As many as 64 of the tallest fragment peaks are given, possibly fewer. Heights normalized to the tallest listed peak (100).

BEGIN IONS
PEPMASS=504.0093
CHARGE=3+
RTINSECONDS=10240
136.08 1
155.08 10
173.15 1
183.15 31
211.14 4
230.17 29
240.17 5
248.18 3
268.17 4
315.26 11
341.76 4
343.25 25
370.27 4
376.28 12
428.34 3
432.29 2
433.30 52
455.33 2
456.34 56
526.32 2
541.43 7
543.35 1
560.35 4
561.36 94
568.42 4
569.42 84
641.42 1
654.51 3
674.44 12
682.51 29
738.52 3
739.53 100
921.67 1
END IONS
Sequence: [TMT6plex]-ILLLGPIGAGK[TMT6plex] (firm, 99%)
Monoisotopic mass: 1509.0060 Da
Precursor mass error: +0.1 ppm
Share of listed intensity explained: 94%
Bonds covered: 9 of 10
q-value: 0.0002
Protein: Interferon-induced protein 44 (IFI44, Q8TCB0)
Residues: 189-199
Species: Homo sapiens
Observed mass: 1509.006 Da
Order not shown by the fragments: G8-A9
Explained peaks: 376.28 is y1, 433.30 is y2, 561.36 is y4, 674.44 is y5, 343.25 is b1, 456.34 is b2, 569.42 is b3, 682.51 is b4, 739.53 is b5, 543.35 is y4-H2O, 315.26 is a1, 428.34 is a2, 541.43 is a3, 654.51 is a4, 155.08 is int GP, 183.15 is int PI-CO, 211.14 is int PI, 268.17 is int LGP, 230.17 is intact tag

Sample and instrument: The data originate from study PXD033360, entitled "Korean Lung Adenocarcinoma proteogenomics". The sample material stems from Homo sapiens. Experimental condition: material: lung tissue; clinical group: never-smoker lung adenocarcinoma without EGFR or ALK alteration; extract: tryptic peptides, high-pH reversed-phase fraction, global proteome; fraction: 17. Proteins were digested with trypsin. MS instrument: Q Exactive | fragmentation: HCD.